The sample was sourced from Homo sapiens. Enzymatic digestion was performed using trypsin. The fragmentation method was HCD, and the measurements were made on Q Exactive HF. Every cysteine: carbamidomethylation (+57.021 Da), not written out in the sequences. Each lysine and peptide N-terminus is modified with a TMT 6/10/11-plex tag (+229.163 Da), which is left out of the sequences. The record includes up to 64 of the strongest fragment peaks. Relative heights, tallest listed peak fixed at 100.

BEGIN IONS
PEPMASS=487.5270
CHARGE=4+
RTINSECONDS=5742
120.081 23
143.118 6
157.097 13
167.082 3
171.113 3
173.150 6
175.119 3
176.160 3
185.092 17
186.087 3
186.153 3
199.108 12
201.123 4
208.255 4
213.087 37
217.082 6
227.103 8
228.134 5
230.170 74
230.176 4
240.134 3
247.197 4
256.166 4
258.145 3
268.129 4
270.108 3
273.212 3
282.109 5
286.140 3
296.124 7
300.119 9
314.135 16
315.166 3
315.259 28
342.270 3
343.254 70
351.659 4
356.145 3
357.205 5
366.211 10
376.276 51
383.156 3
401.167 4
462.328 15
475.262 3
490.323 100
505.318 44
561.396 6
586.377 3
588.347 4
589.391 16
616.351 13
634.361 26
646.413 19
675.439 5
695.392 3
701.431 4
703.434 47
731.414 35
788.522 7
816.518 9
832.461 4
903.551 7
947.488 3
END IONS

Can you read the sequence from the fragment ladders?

Precursor m/z = 487.5270, charge = 4+, neutral mass = 1946.079 Da.

Stepping through the y ions from the C-terminus, beginning from water plus a proton (19.018):
y1 376.276: +357.258 = K(+229.16)
y2 505.318: +129.042 = E
y3 634.361: +129.043 = E
y4 731.414: +97.053 = P
y5 832.461: +101.047 = T
y6 947.488: +115.027 = D
Last y ion to MH+: 999.60 = a gap of unknown composition

The b series is read from the N-terminus and starts from a proton (1.007):
b1 343.254: +342.247 = L/I with the terminal +229.16
b2 490.323: +147.069 = F
b3 589.391: +99.068 = V
b4 646.413: +57.022 = G
b5 703.434: +57.021 = G
b6 816.518: +113.084 = L/I
b7 903.551: +87.033 = S

Joining the ladders at b 903.551 and y 947.488: 97.05 = P

The peptide assignment is IFVGGLSPDTPEEK, for which the calculated mass is 1946.077 Da. These steps cannot tell L from I.

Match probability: 99%
Peak labels: 120.081 is imm. F, 143.118 is int GL-28, 157.097 is int VG, 167.082 is int SP-18, 171.113 is int GL, 185.092 is int SP, 199.108 is int TP, 201.123 is int LS, 213.087 is int PD, 217.082 is int DT, 227.103 is int PE, 228.134 is int GGL, 230.170 is tag ion, 240.134 is int GLS-18, 258.145 is int GLS, 282.109 is int SPD-18, 296.124 is int PDT-18, 300.119 is int SPD, 314.135 is int PDT, 315.166 is int GGLS, 315.259 is a1, 343.254 is b1, 356.145 is int PEE, 357.205 is y4-18(2+), 366.211 is y4(2+), 376.276 is y1, 401.167 is int SPDT, 462.328 is a2, 490.323 is b2, 505.318 is y2, 561.396 is a3, 589.391 is b3, 616.351 is y3-18, 634.361 is y3, 646.413 is b4, 675.439 is a5, 703.434 is b5, 731.414 is y4, 788.522 is a6, 816.518 is b6, 832.461 is y5, 903.551 is b7, 947.488 is y6